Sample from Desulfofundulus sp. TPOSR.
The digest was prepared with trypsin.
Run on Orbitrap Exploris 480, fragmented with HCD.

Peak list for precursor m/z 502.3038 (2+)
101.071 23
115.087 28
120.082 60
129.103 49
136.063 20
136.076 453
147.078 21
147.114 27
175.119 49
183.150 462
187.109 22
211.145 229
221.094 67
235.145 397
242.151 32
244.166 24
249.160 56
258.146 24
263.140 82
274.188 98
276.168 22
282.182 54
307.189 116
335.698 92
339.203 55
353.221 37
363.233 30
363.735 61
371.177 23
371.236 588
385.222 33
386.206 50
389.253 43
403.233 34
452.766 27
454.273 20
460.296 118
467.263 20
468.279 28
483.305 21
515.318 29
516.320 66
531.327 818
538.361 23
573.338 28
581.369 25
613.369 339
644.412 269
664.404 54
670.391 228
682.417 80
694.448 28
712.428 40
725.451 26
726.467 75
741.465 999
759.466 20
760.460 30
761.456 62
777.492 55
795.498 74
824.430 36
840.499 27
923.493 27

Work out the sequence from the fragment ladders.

The precursor at m/z 502.3038, charge 2+, has a neutral mass of 1002.593 Da.

From the C-terminus, the y series, with water plus one proton (19.018) as its origin:
y1 175.119: +156.101 = R
y2 276.168: +101.049 = T
y3 389.253: +113.085 = L/I
y5 531.327: +142.074 = maybe A + A
y6 644.412: +113.085 = L/I
y7 741.465: +97.053 = P
Step from the last y ion to MH+: 262.14 = a gap (could be V + Y, in either order)

Putting the steps together: [262.14]PL[142.074]LTR. This is not a full sequence. Each L may be isoleucine.

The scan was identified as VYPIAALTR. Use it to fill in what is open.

VY accounts for the 262.14 gap (calc. 262.132).
AA accounts for the 142.074 gap (calc. 142.074).
Its calculated mass is 1002.586 Da, and the precursor gives 1002.593.

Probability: 99%
Ions assigned: y7 = 741.465; y5 = 531.327; y7^2+ = 371.236; internal-PI-28 = 183.150; imm. Y = 136.076; a2 = 235.145; y6 = 644.412; internal-PI = 211.145; b2 = 263.140; internal-PIA = 282.182; y1 = 175.119; y3 = 389.253; internal-PIAA = 353.221; y8^2+ = 452.766; y2 = 276.168
Another precursor seems to contribute: EKLTPLLVPLQQK [z=3] - y1 = 147.114; b2 = 258.146; y3 = 403.233; y4 = 516.320; y5 = 613.369; b6 = 682.417; b7 = 795.498